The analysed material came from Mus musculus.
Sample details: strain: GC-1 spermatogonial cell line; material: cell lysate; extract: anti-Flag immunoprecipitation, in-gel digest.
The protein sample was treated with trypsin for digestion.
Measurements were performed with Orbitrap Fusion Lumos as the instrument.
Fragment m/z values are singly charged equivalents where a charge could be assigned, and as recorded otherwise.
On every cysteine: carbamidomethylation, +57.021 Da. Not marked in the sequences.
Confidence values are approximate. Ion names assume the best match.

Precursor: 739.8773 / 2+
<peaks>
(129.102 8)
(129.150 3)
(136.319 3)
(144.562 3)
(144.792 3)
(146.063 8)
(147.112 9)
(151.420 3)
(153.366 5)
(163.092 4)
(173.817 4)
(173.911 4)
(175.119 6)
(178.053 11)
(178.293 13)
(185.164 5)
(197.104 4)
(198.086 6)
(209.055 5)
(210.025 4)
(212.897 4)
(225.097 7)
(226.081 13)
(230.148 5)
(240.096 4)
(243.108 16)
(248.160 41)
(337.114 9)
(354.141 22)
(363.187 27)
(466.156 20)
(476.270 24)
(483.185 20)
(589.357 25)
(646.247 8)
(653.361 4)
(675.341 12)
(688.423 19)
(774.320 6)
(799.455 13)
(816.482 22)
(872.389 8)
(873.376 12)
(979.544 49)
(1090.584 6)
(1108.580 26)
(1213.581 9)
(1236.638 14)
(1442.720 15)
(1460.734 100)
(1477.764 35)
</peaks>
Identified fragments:
129.10,y1-H2O
147.11,y1
225.10,b2-H2O
226.08,b2-NH3
230.15,y2-H2O
243.11,b2
248.16,y2
354.14,b3-NH3
363.19,y3
476.27,y4
483.19,b4-NH3
589.36,y5
646.25,b5-NH3
688.42,y6
799.46,y7-NH3
816.48,y7
872.39,b7-H2O
873.38,b7-NH3
979.54,y8
1090.58,y9-H2O
1108.58,y9
1213.58,b10-H2O
1236.64,y10
Best candidate: QNQEYQVLLDTK (confidence 99%)
PTMs: none | Theoretical neutral mass: 1477.7413 Da | Mass error: -0.8 ppm | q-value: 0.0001 | Protein match: Keratin, type I cytoskeletal 40 (Krt40, Q6IFX3) | Protein positions: 368-379 | Protein's organism: Mus musculus | Residues the ladder does not order: Q1-N2